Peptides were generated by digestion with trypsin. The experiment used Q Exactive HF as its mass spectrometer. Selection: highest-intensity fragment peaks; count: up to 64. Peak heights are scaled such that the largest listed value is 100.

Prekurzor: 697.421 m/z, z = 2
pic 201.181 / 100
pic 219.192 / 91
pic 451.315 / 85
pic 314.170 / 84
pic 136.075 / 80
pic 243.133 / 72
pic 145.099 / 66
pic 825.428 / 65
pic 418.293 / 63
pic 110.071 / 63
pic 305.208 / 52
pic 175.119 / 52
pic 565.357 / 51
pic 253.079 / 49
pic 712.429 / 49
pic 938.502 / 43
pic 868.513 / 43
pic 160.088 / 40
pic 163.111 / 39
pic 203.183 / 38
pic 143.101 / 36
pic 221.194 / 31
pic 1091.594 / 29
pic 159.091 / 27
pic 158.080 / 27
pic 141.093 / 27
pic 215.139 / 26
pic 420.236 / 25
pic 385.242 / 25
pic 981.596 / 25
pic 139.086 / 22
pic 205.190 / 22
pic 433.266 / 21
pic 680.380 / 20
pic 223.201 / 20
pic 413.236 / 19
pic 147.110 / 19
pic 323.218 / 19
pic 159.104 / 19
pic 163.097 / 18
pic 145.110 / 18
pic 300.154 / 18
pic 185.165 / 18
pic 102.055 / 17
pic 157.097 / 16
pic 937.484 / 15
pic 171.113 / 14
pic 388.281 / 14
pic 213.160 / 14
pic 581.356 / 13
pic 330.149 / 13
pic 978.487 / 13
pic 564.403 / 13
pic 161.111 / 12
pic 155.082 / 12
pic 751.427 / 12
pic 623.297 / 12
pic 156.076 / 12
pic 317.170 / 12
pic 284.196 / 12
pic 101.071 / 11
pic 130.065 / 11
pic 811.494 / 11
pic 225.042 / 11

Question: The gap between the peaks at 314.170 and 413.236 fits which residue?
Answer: Observed 99.066, residue mass 99.068, matched to valine (V).

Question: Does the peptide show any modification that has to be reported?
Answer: Yes, it bears an iTRAQ 8-plex tag on K10.

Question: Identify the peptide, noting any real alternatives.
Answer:
1. LEAVLGVFNK[iTRAQ8plex] (firm, 99%)

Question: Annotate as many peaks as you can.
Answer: immonium E at 102.055, a2 at 215.139, b2 at 243.133, internal-AVL at 284.196, internal-EAV at 300.154, tag ion at 305.208, b3 at 314.170, a4 at 385.242, b4 at 413.236, y1 at 451.315, y2 at 565.357, y3 at 712.429, y4 at 811.494, y5 at 868.513, y6 at 981.596

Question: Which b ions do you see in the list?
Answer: b2, b3 and b4.